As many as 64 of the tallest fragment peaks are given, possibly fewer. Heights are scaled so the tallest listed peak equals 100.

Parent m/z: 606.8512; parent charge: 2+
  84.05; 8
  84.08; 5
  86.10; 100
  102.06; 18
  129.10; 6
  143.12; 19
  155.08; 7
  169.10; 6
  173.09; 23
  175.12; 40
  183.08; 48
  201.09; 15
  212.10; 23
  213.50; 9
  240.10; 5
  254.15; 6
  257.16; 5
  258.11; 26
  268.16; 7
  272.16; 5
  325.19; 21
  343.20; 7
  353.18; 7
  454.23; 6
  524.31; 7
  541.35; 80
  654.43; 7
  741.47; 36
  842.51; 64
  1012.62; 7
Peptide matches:
#1 EAGLTSIPAVVR (prob. 0.99)
Mods: none
Theoretical neutral mass: 1211.6874 Da
Bonds covered: 7 of 11
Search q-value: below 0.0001
Precursor neutral mass: 1211.688 Da
Assigned peaks:
imm L/I 86.10
y5 541.35
y8 842.51
b2-H2O 183.08
y1 175.12
y7 741.47
b3 258.11
a2 173.09
a1 102.06
b2 201.09
imm E-H2O 84.05
y6 654.43
internal PAV 268.16
internal AGLT 343.20
y10 1012.62
b4-H2O 353.18
y5-NH3 524.31
internal GLT-H2O 254.15
b5-H2O 454.23
internal PA 169.10
internal GLT 272.16
y2-NH3 257.16
b3-H2O 240.10

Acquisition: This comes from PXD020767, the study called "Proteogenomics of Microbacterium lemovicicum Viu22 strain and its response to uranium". Organism(s): Microbacterium sp. LEw-1055. Sample details: strain: Viu22. Protease: trypsin. Data were collected on Q Exactive HF.